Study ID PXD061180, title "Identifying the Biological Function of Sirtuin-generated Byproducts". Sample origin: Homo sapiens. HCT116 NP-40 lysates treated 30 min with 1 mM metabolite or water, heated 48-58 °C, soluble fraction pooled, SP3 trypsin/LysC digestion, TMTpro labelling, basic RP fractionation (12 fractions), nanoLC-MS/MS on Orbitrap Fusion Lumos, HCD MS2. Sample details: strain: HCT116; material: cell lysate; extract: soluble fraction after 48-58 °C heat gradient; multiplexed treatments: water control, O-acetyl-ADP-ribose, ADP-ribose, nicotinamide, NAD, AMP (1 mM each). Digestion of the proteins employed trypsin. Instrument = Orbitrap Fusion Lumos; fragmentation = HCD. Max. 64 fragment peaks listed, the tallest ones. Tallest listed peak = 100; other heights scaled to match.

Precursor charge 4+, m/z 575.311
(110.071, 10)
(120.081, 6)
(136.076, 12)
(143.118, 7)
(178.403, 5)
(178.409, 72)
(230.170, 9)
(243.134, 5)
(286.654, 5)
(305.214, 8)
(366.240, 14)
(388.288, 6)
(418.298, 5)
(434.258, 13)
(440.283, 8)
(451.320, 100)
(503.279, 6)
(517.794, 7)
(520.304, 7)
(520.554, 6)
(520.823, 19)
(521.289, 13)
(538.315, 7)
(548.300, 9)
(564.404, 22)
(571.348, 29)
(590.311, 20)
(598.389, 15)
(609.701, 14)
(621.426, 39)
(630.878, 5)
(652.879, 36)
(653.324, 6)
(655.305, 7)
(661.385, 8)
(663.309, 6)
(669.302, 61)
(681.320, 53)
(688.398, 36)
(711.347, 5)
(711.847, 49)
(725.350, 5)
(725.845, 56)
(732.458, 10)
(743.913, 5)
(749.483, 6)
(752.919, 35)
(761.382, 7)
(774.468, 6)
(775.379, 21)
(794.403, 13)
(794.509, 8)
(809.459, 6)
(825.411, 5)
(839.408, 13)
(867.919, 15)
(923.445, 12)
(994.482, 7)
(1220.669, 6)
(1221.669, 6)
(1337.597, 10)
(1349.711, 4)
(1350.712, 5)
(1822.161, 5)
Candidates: no peptide assigned
Precursor neutral mass: 2297.215 Da